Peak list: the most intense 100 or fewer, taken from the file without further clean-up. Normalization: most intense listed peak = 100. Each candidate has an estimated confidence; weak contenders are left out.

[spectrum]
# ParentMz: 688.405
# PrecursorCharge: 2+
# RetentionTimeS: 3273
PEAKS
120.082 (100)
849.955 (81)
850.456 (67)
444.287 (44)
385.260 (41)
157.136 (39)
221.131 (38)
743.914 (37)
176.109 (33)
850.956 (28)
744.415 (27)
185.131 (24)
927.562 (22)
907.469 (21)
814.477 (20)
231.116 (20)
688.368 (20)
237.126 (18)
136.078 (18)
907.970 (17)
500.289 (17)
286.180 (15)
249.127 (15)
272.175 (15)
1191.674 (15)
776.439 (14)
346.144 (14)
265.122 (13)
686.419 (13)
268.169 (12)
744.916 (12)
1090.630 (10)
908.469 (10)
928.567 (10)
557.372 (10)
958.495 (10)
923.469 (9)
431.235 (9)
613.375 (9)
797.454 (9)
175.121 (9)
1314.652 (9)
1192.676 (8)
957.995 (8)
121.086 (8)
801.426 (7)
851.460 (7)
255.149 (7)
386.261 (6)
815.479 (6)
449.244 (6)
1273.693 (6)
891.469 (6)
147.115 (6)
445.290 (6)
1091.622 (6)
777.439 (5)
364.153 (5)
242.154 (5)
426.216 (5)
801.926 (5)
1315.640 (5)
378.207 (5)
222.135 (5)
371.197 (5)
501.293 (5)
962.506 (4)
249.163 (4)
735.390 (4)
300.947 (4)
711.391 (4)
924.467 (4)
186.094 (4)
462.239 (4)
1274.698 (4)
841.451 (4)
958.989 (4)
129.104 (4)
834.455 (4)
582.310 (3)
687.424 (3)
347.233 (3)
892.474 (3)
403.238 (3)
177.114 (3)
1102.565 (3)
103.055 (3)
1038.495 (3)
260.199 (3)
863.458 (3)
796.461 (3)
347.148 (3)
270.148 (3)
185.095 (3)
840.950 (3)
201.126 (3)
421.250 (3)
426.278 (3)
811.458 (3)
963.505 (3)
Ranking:
* AITYLQELPSIK (99%)
Chemical formula: C64H106N14O19
Calculated monoisotopic mass: 1374.7759 Da
Neutral mass: 1374.795 Da
Specificity: one end was not made by the enzyme
Fragment ions: 129.104 -> y1-H2O | 136.078 -> imm(Y) | 147.115 -> y1 | 157.136 -> a2 | 185.131 -> b2 | 260.199 -> y2 | 268.169 -> b3-H2O | 286.180 -> b3 | 347.233 -> y3 | 371.197 -> int LQE | 378.207 -> int ITY | 421.250 -> a4 | 426.278 -> y4-H2O | 431.235 -> b4-H2O | 444.287 -> y4 | 445.290 -> y4 M+1 | 449.244 -> b4 | 557.372 -> y5 | 686.419 -> y6 | 687.424 -> y6 M+1 | 796.461 -> y7-H2O | 797.454 -> y7-NH3 | 801.426 -> b7-H2O | 814.477 -> y7 | 815.479 -> y7 M+1 | 927.562 -> y8 | 928.567 -> y8 M+1 | 1090.630 -> y9 | 1191.674 -> y10 | 1192.676 -> y10 M+1

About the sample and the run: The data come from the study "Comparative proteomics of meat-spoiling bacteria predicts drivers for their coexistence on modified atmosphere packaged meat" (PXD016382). Experimental condition: material: bacterial cells; medium: meat simulation medium; time: exponential growth phase. Peptides were generated by digestion with trypsin. Acquisition details: instrument Q Exactive HF-X, fragmentation HCD.